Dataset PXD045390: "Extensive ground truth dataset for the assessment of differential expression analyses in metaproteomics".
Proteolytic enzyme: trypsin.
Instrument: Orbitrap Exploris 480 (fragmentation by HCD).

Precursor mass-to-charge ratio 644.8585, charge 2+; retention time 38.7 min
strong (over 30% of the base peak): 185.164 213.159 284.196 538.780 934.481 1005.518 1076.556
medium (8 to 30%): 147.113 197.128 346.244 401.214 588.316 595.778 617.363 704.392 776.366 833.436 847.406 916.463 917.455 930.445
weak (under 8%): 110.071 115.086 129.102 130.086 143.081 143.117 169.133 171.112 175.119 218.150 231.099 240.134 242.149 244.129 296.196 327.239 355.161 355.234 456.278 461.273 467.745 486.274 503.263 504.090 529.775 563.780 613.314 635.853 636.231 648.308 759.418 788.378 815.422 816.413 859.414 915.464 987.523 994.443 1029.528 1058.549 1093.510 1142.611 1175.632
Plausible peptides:
  LVAATESGVDKAK (very strong)
Modified residues: none
Formula: C55H97N15O20
Mass error: -0.8 ppm
Bond coverage: 11 of 12
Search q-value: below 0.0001
Order not fixed by the main ion series: G8-V9
Ions assigned:
* 115.086 = AA-CO internal
* 129.102 = y1-H2O
* 130.086 = y1-NH3
* 143.081 = AA internal
* 143.117 = VA-CO internal
* 147.113 = y1
* 171.112 = VA internal
* 185.164 = a2
* 213.159 = b2
* 218.150 = y2
* 231.099 = TE internal
* 242.149 = VAA internal
* 244.129 = DK internal
* 284.196 = b3
* 327.239 = a4
* 346.244 = y3
* 355.234 = b4
* 456.278 = b5
* 461.273 = y4
* 467.745 = y9^2+
* 503.263 = y10^2+
* 529.775 = y11-H2O^2+
* 538.780 = y11^2+
* 588.316 = y12^2+
* 617.363 = y6
* 635.853 = p-H2O^2+
* 704.392 = y7
* 815.422 = y8-H2O
* 816.413 = y8-NH3
* 833.436 = y8
* 916.463 = y9-H2O
* 917.455 = y9-NH3
* 934.481 = y9
* 1005.518 = y10
* 1058.549 = y11-H2O
* 1076.556 = y11
* 1142.611 = b12
* 1175.632 = y12